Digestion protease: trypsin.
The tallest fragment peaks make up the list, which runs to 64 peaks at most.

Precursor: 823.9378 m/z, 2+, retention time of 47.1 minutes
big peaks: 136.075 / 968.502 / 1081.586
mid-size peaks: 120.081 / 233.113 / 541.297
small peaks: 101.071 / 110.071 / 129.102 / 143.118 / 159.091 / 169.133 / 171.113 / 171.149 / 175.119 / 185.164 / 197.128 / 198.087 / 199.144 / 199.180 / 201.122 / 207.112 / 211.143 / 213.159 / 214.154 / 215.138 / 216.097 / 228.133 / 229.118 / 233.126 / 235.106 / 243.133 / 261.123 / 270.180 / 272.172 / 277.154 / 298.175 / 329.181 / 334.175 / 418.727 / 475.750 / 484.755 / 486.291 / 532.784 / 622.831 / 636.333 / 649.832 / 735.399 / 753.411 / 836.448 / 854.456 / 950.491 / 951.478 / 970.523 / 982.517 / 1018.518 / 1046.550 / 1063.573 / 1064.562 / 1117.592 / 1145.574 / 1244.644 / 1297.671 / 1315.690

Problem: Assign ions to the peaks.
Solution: 233.113 -> y2 +VD | 197.128 -> b2 +VP | 298.175 -> b3 +T | 753.411 -> b8 | 854.456 -> b9 +T | 968.502 -> b10 +N | 1081.586 -> b11 +L | 1244.644 -> b12 +Y | 1315.690 -> b13 +A | 735.399 -> b8-H2O | 836.448 -> b9-H2O | 950.491 -> b10-H2O | 951.478 -> b10-NH3 | 1063.573 -> b11-H2O | 1064.562 -> b11-NH3 | 1297.671 -> b13-H2O | 169.133 -> a2 | 270.180 -> a3 | 143.118 -> int. AV-CO | 171.113 -> int. AV | 171.149 -> int. VV-CO | 198.087 -> int. TN-H2O | 199.144 -> int. VV | 201.122 -> int. SL | 207.112 -> int. YA-CO | 215.138 -> int. LT | 216.097 -> int. TN | 228.133 -> int. NL | 235.106 -> int. YA | 277.154 -> int. LY | 329.181 -> int. LTN | 334.175 -> int. YAV | 136.075 -> imm. Y

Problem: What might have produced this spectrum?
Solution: VPTPTGSLTNLYAVVD
Probability: 0.98

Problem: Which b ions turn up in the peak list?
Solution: b2, b3, b8, b9, b10, b11, b12 and b13.

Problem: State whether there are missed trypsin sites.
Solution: It has none.

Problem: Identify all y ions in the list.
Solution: y2.